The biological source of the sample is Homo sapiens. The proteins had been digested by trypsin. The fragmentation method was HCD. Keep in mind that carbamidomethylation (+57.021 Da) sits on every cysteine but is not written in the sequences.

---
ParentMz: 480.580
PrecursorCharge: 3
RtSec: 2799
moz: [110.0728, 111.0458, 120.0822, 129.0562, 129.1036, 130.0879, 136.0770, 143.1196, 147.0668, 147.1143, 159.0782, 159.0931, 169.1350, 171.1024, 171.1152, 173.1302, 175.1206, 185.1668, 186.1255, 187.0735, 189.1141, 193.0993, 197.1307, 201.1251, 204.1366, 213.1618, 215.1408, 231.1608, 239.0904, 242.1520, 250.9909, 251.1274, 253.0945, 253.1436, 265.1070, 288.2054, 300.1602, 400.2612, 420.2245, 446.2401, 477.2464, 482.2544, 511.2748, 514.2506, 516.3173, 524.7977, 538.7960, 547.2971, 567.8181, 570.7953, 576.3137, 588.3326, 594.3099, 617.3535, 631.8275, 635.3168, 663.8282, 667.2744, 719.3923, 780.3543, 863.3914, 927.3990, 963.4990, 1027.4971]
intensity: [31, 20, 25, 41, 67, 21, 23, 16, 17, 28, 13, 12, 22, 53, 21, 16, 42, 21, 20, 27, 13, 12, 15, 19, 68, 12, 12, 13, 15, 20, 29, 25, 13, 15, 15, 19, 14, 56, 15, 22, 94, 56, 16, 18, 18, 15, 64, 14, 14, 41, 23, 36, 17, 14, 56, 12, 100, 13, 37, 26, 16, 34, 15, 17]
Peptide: IGELDDHLM[Oxidation]PVGK
ID confidence: near certain, 99%
Mods: oxidation on M9 | Calculated mass: 1438.7126 Da | Backbone bonds with an ion: 9 of 12 | Species: Homo sapiens | Measured neutral mass: 1438.718 Da | Order not shown by the fragments: D5-H7, P10-V11
Assignments: 110.0728 H immonium, 129.1036 y1-H2O, 130.0879 y1-NH3, 143.1196 a2, 147.1143 y1, 171.1152 b2, 186.1255 y2-H2O, 204.1366 y2, 300.1602 b3, 400.2612 y4, 482.2544 y9-CH4SO(2+), 514.2506 y9(2+), 538.7960 y10-CH4SO(2+), 547.2971 y5, 570.7953 y10(2+), 631.8275 y12-CH4SO(2+), 635.3168 y11(2+), 663.8282 y12(2+), 780.3543 b7, 963.4990 y9-CH4SO, 1027.4971 y9